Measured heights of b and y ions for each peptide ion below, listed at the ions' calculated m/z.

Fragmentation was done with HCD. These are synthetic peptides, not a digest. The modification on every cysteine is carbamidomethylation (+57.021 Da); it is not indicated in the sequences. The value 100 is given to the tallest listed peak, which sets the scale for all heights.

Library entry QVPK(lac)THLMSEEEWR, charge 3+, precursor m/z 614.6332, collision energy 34
(175.119, 34) [y1+]
(228.134, 19) [b2+]
(325.187, 10) [b3+]
(361.198, 43) [y2+]
(490.241, 10) [y3+]
(608.774, 10) [y9++]
(619.283, 16) [y4+]
(659.298, 6) [y10++]
(748.326, 13) [y5+]
(759.356, 23) [y11++]
(807.883, 100) [y12++]
(835.358, 66) [y6+]
(966.399, 73) [y7+]
(1079.483, 50) [y8+]
(1216.542, 32) [y9+]
(1317.589, 39) [y10+]

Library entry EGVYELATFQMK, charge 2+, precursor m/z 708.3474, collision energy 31
(147.113, 100) [y1+]
(187.071, 84) [b2+]
(278.153, 32) [y2+]
(286.140, 30) [b3+]
(406.212, 26) [y3+]
(553.280, 31) [y4+]
(654.328, 17) [y5+]
(725.365, 48) [y6+]
(762.367, 29) [b7+]
(838.449, 21) [y7+]
(863.415, 1) [b8+]
(967.492, 31) [y8+]
(1130.555, 36) [y9+]
(1229.623, 6) [y10+]

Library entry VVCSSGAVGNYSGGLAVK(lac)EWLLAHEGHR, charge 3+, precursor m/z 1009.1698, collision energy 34
(175.119, 100) [y1+]
(199.144, 20) [b2+]
(369.199, 30) [y3+]
(498.242, 20) [y4+]
(635.301, 21) [y5+]
(706.338, 35) [y6+]
(819.422, 20) [y7+]
(932.506, 24) [y8+]
(1118.585, 40) [y9+]
(1247.628, 34) [y10+]
(1447.744, 30) [y11+]
(1546.812, 20) [y12+]

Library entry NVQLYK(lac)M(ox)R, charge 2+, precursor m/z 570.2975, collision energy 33
(175.119, 50) [y1+]
(214.119, 51) [b2+]
(322.154, 20) [y2+]
(342.177, 45) [b3+]
(343.171, 16) [y4++]
(399.713, 2) [y5++]
(463.742, 1) [y6++]
(522.270, 40) [y3+]
(685.334, 77) [y4+]
(798.418, 77) [y5+]
(926.476, 100) [y6+]
(1025.545, 2) [y7+]

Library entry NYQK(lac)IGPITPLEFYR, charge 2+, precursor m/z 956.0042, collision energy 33
(175.119, 4) [y1+]
(278.114, 8) [b2+]
(338.182, 3) [y2+]
(406.172, 25) [b3+]
(485.251, 7) [y3+]
(568.311, 1) [y9++]
(606.288, 23) [b4+]
(614.293, 2) [y4+]
(719.372, 2) [b5+]
(727.377, 1) [y5+]
(776.394, 1) [b6+]
(824.430, 17) [y6+]
(925.478, 9) [y7+]
(1038.562, 2) [y8+]
(1135.615, 36) [y9+]
(1192.636, 100) [y10+]
(1305.720, 38) [y11+]
(1505.836, 14) [y12+]
(1633.895, 1) [y13+]